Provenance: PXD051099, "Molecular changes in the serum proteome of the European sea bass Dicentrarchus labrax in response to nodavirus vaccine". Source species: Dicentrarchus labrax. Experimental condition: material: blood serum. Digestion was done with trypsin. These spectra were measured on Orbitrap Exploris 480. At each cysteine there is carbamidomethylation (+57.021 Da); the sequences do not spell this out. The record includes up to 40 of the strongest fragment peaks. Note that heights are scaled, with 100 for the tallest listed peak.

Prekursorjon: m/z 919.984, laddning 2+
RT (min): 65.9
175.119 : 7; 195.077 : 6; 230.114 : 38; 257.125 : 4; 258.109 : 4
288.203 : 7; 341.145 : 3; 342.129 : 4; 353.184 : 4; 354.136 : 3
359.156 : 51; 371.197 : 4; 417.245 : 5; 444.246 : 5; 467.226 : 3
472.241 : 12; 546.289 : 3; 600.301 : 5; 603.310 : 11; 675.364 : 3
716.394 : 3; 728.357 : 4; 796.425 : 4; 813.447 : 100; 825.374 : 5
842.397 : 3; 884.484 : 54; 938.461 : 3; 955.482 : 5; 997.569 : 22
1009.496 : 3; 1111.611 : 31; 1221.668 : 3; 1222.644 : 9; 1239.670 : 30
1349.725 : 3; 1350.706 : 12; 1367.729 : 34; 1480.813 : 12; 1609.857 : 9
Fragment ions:
ion	m/z
y7	813.447
y8	884.484
b3	359.156
b2	230.114
y12	1367.729
y10	1111.611
y11	1239.670
y9	997.569
y13	1480.813
b4	472.241
y12-NH3	1350.706
y5	603.310
y14	1609.857
y11-NH3	1222.644
y1	175.119
y2	288.203
b8	955.482
a4	444.246
b5	600.301
y3	417.245
b7-NH3	825.374
b3-NH3	342.129
internal-QQ	257.125
y7-NH3	796.425
internal-QE	258.109
b6	728.357
b3-H2O	341.145
y12-H2O 2+	675.364
b9-NH3	1009.496
b7	842.397
y12-H2O	1349.725
y6	716.394
b8-NH3	938.461
y4	546.289
y11-H2O	1221.668
Putative peptide: TQEIQQNLAPLGEELR
Confidence in the match: 0.99
Alternative assignments: none in contention
Modified residues: none
Formula: C78H131N23O28
Theoretical neutral mass: 1837.9534 Da
Intensity explained: 96%
Bonds covered: 14 of 15
Measured neutral mass: 1837.953 Da
Stretches of unproven order: T1-Q2